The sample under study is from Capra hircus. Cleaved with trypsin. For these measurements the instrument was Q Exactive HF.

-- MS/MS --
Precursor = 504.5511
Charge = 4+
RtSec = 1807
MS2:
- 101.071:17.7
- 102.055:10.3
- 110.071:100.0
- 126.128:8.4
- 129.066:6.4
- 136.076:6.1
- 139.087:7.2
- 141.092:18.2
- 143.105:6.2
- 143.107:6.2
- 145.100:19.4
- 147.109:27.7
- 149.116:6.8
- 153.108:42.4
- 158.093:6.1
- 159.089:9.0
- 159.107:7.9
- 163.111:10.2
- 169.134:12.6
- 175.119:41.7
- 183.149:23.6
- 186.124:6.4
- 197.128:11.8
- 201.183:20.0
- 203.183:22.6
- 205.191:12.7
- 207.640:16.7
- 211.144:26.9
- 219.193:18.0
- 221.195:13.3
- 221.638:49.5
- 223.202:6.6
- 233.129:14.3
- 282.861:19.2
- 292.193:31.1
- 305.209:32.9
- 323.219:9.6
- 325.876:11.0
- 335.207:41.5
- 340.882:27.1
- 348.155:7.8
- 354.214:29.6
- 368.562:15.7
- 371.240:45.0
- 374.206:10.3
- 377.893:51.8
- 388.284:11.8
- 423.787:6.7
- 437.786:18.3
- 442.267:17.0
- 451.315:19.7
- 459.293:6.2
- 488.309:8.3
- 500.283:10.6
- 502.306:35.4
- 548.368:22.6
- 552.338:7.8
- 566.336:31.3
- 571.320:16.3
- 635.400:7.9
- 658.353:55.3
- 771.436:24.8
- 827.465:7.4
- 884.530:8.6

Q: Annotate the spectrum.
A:
| m/z | ion |
|---|---|
| 110.071 | immonium H |
| 658.353 | y6 |
| 377.893 | b4 3+ |
| 221.638 | b1 2+ |
| 371.240 | y3 |
| 175.119 | y1 |
| 335.207 | b3 3+ |
| 502.306 | b3 2+ |
| 566.336 | b4 2+ |
| 292.193 | b2 3+ |
| 354.214 | y3-NH3 |
| 771.436 | y7 |
| 437.786 | b2 2+ |
| 101.071 | immonium Q |
| 442.267 | b1 |
| 571.320 | y5 |
| 169.134 | int(PV-CO) |
| 197.128 | int(PV) |
| 500.283 | y4 |
| 102.055 | immonium E |
| 884.530 | y8 |
| 186.124 | y3 2+ |
| 158.093 | y1-NH3 |

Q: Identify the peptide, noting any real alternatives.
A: [+304.2054]-HK[+304.2054]EQLLSAEPVR 0.99

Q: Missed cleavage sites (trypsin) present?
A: 1 missed: after K2.

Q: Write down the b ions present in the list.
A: b1, b2, b3 and b4.